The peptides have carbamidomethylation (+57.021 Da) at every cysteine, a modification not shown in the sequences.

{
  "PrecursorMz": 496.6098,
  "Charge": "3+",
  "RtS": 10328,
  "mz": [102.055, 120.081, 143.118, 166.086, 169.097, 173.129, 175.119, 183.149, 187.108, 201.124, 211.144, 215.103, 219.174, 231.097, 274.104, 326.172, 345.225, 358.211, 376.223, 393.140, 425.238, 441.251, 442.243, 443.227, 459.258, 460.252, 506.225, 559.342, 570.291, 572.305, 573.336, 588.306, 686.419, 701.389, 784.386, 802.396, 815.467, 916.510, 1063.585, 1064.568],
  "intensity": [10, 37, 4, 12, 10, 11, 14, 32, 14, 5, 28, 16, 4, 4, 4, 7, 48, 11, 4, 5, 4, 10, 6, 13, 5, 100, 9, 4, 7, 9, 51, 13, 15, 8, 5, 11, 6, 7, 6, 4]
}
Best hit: VDPLFTELLN(+0.98)GIR (prob. 99%)
Modified residues: deamidation on N10 | Theoretical neutral mass: 1486.8031 Da | Error: +3.0 ppm | Explained intensity: 84% | Bond coverage: 9 of 12 | Protein: Stalled ribosome sensor GCN1 (GCN1, Q92616) | Species: Homo sapiens | Neutral mass: 1486.808 Da | Order taken from the database: V1-D2, P3-L4, G11-I12
Fragment annotation: {"immonium E": 102.055, "immonium F": 120.081, "y1": 175.119, "internal PL-CO": 183.149, "a2": 187.108, "internal PL": 211.144, "b2": 215.103, "internal TE": 231.097, "internal DPL": 326.172, "y3": 345.225, "internal PLF": 358.211, "b4": 425.238, "y4-H2O": 442.243, "y4-NH3": 443.227, "internal PLFT": 459.258, "y4": 460.252, "b5": 572.305, "y5": 573.336, "internal PLFTE": 588.306, "y6": 686.419, "internal PLFTEL": 701.389, "b7-H2O": 784.386, "b7": 802.396, "y7": 815.467, "y8": 916.510, "y9": 1063.585}

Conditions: The sample derives from Homo sapiens. Recorded for this sample: material: formalin-fixed paraffin-embedded tumor tissue; clinical group: diffuse large B-cell lymphoma; mixed: patient tumor and super-SILAC cell line standard; extract: tryptic peptides, strong anion exchange fractionation. enzyme=trypsin. Fragmented by HCD.